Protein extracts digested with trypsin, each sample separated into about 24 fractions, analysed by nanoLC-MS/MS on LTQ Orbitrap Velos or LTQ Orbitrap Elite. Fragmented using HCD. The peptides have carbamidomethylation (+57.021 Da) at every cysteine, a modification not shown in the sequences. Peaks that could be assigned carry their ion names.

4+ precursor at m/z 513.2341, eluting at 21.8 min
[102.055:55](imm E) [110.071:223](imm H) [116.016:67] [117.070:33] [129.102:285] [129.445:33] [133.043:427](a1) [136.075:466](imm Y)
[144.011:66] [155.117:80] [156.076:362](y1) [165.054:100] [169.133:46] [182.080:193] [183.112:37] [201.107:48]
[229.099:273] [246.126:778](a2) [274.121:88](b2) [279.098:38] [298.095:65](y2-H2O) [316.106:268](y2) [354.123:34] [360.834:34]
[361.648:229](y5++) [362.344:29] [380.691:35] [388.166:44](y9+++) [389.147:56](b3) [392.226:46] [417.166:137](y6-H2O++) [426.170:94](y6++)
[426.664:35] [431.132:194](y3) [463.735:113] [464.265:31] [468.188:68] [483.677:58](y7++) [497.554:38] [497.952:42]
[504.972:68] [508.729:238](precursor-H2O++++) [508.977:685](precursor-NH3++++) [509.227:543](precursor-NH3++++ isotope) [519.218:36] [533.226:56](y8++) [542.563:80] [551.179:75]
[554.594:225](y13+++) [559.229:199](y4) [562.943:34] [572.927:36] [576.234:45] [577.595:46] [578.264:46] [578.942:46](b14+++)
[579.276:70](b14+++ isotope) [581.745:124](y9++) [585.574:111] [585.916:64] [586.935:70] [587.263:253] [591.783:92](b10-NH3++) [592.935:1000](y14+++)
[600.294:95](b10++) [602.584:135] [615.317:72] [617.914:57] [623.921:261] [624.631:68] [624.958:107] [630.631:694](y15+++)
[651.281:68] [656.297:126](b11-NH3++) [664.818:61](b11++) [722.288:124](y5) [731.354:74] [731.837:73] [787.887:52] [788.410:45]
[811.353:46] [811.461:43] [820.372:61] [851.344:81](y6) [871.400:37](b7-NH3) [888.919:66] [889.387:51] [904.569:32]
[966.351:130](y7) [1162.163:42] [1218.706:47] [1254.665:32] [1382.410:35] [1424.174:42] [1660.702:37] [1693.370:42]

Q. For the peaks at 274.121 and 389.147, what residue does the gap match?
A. The peaks are 115.026 apart, matching aspartate (D) with residue mass 115.027.

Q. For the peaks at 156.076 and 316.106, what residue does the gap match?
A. The gap is 160.030, which matches cysteine (C) with carbamidomethylation, residue mass 160.031.

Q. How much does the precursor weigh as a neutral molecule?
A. 2048.907 Da. Working: subtract the proton mass 1.00728 from the m/z, then multiply by 4.

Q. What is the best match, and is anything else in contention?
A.
  CLDNTRKPVDEYKDCH - secure, 99%

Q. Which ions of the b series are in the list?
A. b2, b3, b10, b11 and b14.